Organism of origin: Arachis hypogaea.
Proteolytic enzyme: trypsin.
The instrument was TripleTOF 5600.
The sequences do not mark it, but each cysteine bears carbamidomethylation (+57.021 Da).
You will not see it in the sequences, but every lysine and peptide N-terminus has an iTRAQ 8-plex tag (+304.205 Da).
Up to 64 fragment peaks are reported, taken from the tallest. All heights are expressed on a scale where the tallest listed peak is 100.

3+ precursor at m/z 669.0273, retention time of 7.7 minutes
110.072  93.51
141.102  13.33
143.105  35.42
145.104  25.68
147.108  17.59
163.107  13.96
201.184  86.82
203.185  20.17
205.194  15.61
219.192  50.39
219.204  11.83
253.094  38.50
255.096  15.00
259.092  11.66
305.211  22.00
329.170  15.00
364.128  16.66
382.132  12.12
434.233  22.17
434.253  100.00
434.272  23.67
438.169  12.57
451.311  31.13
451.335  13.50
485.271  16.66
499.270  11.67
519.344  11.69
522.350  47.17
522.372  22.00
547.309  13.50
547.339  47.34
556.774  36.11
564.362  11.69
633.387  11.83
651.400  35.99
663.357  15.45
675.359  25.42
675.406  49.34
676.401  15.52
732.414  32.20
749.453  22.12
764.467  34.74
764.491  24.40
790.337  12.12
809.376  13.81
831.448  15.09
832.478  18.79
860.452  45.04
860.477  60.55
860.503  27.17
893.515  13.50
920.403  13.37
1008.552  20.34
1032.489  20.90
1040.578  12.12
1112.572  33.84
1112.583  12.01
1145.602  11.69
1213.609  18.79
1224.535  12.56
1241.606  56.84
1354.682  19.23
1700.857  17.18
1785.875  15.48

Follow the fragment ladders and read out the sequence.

The precursor at m/z 669.0273, charge 3+, has a neutral mass of 2004.060 Da.

y series, read from the C-terminus, beginning at water plus a proton (19.018):
y1 451.311: +432.293 = K(+304.21)
y2 522.350: +71.039 = A
y3 651.400: +129.050 = E
y4 764.491: +113.091 = L/I
y5 893.515: +129.024 = E
y6 1008.552: +115.037 = D
y7 1145.602: +137.050 = H
Subtracting the last y ion from MH+: 859.47 = a gap that this step does not resolve

The b ladder begins at 1.007 (a proton) and is read from the N-terminus:
b1 434.253: +433.246 = E with the terminal +304.21
b2 547.339: +113.086 = L/I
b3 675.406: +128.067 = Q
b4 732.414: +57.008 = G
b5 860.477: +128.063 = Q
b7 1112.572: +252.095 = maybe D + H; order not shown
b8 1241.606: +129.034 = E
b9 1354.682: +113.076 = L/I
MH+ less water exceeds the last b ion by 632.37, corresponding to a gap that this step does not resolve

Answer: the peptide is EIQGQHDELEAK, with calculated mass 2004.074 Da. The mass differences alone cannot distinguish L from I.

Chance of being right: 0.99
Fragment assignments: imm. H 110.072; int HD 253.094; whole tag 305.211; b_1 434.253; int GQHD 438.169; y_1 451.311; b_6^2+ 499.270; a_2 519.344; y_2 522.350; b_2 547.339; y_3-18 633.387; y_3 651.400; precursor-17^3+ 663.357; b_3 675.406; b_4 732.414; y_4 764.491; a_5 832.478; b_5 860.477; y_5 893.515; y_6 1008.552; b_7 1112.572; y_7 1145.602; a_8 1213.609; b_8 1241.606; b_9 1354.682